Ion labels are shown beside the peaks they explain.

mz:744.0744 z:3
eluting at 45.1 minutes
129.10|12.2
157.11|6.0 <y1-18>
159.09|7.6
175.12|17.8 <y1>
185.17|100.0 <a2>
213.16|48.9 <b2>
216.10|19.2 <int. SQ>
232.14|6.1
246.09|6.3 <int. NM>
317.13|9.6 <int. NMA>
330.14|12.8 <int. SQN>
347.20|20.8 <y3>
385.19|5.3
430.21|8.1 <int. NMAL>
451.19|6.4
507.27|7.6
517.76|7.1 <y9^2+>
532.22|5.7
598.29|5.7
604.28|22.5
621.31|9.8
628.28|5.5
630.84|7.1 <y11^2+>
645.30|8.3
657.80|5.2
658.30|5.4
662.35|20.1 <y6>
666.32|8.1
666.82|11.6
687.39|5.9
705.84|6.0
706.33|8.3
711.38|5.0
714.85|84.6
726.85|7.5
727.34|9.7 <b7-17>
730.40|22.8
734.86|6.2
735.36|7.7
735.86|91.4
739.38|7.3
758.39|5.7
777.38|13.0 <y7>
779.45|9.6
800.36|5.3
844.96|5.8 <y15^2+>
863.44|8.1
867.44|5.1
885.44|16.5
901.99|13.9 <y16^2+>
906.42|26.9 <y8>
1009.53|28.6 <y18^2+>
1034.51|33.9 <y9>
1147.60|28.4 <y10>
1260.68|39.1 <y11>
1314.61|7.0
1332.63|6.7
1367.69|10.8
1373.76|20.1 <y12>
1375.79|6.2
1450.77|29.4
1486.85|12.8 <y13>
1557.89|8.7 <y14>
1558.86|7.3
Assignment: LVSQNMALILLKEDSLDATR, 0.99
Modified residues: none
Formula: C96H168N26O32S
Monoisotopic mass: 2229.2039 Da
Share of listed intensity explained: 51%
Bonds covered: 14 of 19
From protein: Phospholipid-transporting ATPase IB (ATP8A2, Q9NTI2)
Residues: 721-740
Species: Homo sapiens
Neutral mass: 2229.201 Da

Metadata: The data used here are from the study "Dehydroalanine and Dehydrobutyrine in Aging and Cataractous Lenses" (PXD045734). Sample organism: Homo sapiens. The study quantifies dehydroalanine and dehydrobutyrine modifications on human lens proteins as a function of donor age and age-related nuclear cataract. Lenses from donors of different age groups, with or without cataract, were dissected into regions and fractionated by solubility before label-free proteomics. The sample: material: lens fiber cells; extract: urea-insoluble fraction. The sample was digested using trypsin. Setup: Q Exactive, HCD.